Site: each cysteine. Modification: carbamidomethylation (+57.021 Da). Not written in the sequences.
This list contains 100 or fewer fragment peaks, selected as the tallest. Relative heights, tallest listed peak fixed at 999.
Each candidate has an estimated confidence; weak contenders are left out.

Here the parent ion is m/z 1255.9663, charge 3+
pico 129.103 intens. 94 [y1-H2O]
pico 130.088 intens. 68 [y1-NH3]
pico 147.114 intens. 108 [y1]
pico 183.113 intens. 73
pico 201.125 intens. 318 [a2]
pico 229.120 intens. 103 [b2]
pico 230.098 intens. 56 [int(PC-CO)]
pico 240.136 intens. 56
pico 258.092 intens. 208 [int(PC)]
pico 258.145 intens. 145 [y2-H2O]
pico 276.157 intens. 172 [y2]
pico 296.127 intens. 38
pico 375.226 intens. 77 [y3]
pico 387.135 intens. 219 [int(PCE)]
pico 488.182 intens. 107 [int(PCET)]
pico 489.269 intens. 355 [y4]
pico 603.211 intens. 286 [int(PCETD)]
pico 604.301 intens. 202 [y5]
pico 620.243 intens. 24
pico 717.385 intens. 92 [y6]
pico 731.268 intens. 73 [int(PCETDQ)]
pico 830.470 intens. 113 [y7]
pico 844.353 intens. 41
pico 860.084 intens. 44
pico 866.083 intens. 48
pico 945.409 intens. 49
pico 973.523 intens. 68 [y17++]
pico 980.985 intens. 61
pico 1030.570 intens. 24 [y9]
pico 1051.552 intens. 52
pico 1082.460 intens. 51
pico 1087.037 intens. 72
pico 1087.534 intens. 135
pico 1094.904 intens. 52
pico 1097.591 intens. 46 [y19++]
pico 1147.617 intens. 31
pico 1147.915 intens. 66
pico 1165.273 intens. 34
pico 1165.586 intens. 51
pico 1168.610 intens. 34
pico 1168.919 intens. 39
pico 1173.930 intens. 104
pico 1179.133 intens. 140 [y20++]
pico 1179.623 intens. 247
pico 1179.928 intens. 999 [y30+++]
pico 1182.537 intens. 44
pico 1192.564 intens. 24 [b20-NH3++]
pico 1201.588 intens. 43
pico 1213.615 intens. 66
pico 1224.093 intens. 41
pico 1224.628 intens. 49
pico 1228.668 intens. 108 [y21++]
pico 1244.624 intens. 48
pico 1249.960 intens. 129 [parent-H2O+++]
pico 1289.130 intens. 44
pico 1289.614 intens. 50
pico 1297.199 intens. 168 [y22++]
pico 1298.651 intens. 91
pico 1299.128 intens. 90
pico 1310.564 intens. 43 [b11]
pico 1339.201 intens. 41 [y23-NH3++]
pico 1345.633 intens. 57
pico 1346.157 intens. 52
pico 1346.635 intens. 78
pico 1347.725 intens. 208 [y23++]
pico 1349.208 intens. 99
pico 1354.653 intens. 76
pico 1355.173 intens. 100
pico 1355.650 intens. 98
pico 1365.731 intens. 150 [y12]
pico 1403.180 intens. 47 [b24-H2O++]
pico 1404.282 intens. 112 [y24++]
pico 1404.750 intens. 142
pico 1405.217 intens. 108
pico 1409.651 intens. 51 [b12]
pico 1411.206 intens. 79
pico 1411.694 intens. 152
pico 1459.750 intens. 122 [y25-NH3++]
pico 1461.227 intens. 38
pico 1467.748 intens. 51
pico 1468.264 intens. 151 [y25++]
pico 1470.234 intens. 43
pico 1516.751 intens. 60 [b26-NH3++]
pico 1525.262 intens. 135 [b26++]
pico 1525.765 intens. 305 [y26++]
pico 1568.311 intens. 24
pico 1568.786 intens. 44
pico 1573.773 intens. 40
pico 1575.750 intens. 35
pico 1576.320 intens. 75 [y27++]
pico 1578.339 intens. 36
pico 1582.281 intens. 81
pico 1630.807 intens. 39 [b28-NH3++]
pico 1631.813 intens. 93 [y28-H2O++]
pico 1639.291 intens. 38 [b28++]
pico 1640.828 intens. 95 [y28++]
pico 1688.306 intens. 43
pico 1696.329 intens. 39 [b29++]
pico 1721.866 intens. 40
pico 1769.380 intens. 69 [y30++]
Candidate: EVPCETDQLTHVYTFVLRPDATYSILIDNVEK
Confidence: 99%
Also possible: none close
PTMs: only the fixed ones
Formula: C168H261N41O55S
Theoretical neutral mass: 3764.8607 Da
Mass error: +4.3 ppm
Backbone bonds with an ion: 21 of 31
Neutral mass: 3764.877 Da
Residues whose order the peaks leave open: E1-V2, P3-C4, T14-F15, V16-D20, A21-Y23, S24-I25

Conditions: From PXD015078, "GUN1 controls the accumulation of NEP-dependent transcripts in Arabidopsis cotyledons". The material is from Arabidopsis thaliana. Conditions of this sample: strain: Col-0; genotype: wild type; material: seedlings (cotyledons); treatment: lincomycin; time: 6 days after sowing; extract: soluble protein fraction. The digesting enzyme was trypsin. Instrument for these spectra: Q Exactive.